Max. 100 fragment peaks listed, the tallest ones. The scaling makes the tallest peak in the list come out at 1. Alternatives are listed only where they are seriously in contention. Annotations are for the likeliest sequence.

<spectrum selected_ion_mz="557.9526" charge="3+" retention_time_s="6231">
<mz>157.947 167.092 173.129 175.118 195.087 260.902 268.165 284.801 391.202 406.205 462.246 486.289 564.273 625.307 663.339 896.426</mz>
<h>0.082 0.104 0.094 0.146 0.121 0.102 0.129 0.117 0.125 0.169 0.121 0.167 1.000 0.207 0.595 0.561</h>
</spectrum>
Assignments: 167.092 = a2+ | 175.118 = y1+ | 195.087 = b2+ | 268.165 = internal PVA | 391.202 = b4+ | 406.205 = y4+ | 462.246 = b5+ | 564.273 = y6+ | 625.307 = b6+ | 663.339 = y7+ | 896.426 = b9+
Potential peptides:
1) GHPVAYVGDIVGTGSSR, high
Calculated monoisotopic mass: 1670.8376 Da | Matched intensity: 85% | Precursor neutral mass: 1670.836 Da | Residues whose order the peaks leave open: G1-H2, P3-V4, V7-D9, G12-T13, G14-S16

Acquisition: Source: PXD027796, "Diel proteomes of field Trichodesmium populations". The sample: organism: Trichodesmium; material: colonies of mixed morphology; setting: open ocean surface, subtropical Atlantic; extract: SDS protein extract, tryptic digest. Digest: trypsin. Data acquired on Q Exactive HF.